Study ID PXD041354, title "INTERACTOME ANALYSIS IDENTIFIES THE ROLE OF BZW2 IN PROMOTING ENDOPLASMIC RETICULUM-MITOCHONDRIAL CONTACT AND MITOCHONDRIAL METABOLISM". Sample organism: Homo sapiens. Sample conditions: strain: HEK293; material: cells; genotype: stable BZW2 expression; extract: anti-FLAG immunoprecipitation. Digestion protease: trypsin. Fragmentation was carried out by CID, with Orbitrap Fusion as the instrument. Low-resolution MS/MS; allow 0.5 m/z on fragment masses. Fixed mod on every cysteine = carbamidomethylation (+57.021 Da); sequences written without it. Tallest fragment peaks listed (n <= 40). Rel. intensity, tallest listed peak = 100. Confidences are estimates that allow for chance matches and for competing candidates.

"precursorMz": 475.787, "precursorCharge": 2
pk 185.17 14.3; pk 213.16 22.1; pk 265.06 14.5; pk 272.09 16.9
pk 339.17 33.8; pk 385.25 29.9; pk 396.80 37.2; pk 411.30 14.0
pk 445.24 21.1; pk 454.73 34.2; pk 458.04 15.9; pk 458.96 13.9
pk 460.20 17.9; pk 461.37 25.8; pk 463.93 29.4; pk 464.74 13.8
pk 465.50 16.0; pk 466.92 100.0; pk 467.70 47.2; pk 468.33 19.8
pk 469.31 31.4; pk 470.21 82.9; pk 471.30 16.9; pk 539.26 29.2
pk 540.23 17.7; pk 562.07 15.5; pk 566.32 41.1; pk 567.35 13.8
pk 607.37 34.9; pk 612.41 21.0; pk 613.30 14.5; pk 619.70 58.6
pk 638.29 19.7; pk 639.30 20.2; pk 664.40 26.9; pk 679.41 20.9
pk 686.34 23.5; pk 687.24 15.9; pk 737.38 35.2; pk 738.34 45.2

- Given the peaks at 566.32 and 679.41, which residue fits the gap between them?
  The difference is 113.09, which corresponds to leucine or isoleucine (L/I), residue mass 113.08.

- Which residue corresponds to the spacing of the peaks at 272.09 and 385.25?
  It works out to 113.16, which fits leucine or isoleucine (L/I) (residue mass 113.08).

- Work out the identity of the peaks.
    185.17 y1
  339.17 y3
  566.32 y5
  679.41 y6
  396.80 y7++
  272.09 b3
  385.25 b4
  612.41 b6
  466.92 precursor-H2O++
  567.35 y5 13C

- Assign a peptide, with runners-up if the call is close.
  {"SALIVQGPR[Label:13C(6)15N(4)]": "99%"}

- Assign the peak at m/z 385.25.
  Identity of m/z 385.25: b4 - the first 4 residues (SALI), charge 1+.